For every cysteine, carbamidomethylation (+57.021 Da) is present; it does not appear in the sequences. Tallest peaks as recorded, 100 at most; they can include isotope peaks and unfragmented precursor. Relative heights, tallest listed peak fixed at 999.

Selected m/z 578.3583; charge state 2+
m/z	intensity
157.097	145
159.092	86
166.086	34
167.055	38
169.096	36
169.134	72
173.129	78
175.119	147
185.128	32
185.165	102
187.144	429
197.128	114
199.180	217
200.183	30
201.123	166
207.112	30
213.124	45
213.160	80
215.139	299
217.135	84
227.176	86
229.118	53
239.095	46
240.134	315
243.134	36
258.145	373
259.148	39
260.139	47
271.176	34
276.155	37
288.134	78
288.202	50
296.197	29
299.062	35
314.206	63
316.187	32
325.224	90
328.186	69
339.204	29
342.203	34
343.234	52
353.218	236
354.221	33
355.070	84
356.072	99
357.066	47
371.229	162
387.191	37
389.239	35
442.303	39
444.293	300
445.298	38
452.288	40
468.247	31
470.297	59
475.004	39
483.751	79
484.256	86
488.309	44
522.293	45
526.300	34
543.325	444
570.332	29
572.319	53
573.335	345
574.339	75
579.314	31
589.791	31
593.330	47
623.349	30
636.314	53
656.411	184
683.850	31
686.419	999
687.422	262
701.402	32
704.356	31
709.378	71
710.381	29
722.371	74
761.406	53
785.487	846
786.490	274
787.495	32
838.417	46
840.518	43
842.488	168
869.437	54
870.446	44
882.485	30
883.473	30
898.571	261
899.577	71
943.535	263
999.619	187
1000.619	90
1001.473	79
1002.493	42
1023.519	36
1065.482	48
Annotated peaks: y(1) at 175.12 | y(2) at 288.20 | y(4) at 444.29 | y(5) at 573.34 | y(6) at 686.42 | y(7) at 785.49 | y(8) at 898.57 | y(9) at 999.62 | b(2) at 157.10 | b(3) at 258.15 | b(4) at 371.23 | b(5) at 470.30 | y(2)-NH3 at 271.18 | b(3)-H2O at 240.13 | b(4)-H2O at 353.22 | b(5)-H2O at 452.29 | a(4) at 343.23 | a(5) at 442.30 | int(VT-CO) at 173.13 | int(LV-CO) at 185.17 | int(VT) at 201.12 | int(LV) at 213.16 | int(IE) at 243.13 | int(VTL-H2O) at 296.20 | int(VTL) at 314.21 | int(VIE) at 342.20 | b(3) 13C at 259.15 | b(4)-H2O 13C at 354.22 | y(4) 13C at 445.30 | y(5) 13C at 574.34 | y(6) 13C at 687.42 | y(7) 13C at 786.49 | y(7) 13C2 at 787.50 | y(8) 13C at 899.58 | y(9) 13C at 1000.62
Best hit: GVTLVIEGVLR
Estimated probability: 99%
Runners-up: none
Elemental formula: C52H94N14O15 | Monoisotopic mass: 1154.7023 Da | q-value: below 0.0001 | Source protein: Small ribosomal subunit protein bS1 (rpsA, O67462) | Protein positions: 197-207 | Residues whose order the peaks leave open: G1-V2, G8-V9
Probable co-eluting peptide: TLTWLPSLAR [z=2] - b(2) at 215.14 | b(3) at 316.19 | y(5) at 543.33 | y(6) at 656.41 | y(7) at 842.49 | y(8) at 943.54

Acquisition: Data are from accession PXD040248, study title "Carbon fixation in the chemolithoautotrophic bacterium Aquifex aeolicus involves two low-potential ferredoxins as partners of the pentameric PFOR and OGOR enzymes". The sample was obtained from Aquifex aeolicus. Recorded for this sample: strain: VF5; material: cells; medium: SME mineral medium with thiosulfate under H2/CO2; time: late exponential phase; extract: total protein extract (5% SDS), S-Trap digestion. Proteolysis: trypsin. Setup: Q Exactive, HCD.